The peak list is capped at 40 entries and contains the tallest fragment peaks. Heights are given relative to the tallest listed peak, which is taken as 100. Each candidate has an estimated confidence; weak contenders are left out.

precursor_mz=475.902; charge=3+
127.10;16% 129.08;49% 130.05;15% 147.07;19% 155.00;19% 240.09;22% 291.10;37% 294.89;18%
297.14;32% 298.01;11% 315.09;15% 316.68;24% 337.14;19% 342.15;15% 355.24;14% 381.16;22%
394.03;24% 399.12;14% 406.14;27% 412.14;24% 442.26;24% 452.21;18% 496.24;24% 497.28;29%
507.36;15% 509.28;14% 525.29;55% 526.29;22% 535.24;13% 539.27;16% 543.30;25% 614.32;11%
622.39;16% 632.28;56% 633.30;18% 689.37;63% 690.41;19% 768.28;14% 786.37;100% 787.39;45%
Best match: EKDLGPPGPEDSGK [0.99]
Mods: none | Chemical formula: C60H96N16O24 | Matched intensity: 63% | Bond coverage: 8 of 13 | Order taken from the database: E1-G5, S12-G13
Peak annotations:
129.08: y1-18
147.07: y1
240.09: b2-18
291.10: y3
316.68: y6^2
355.24: b3-18
394.03: y8^2
406.14: y4
442.26: y9^2
525.29: b5-18
535.24: y5
543.30: b5
622.39: b6-18
632.28: y6
633.30: y6+i
689.37: y7
690.41: y7+i
786.37: y8
787.39: y8+i

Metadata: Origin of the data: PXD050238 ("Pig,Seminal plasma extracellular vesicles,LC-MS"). The sample was sourced from Sus scrofa domesticus. Experimental condition: strain: Yorkshire; material: seminal plasma extracellular vesicles; extract: ultracentrifugation-isolated vesicles, urea lysis, FASP trypsin digest. Cleavage enzyme: trypsin. For these measurements the instrument was Orbitrap Fusion and fragmentation was done by HCD. Expect fragment mass errors of up to 0.5 m/z.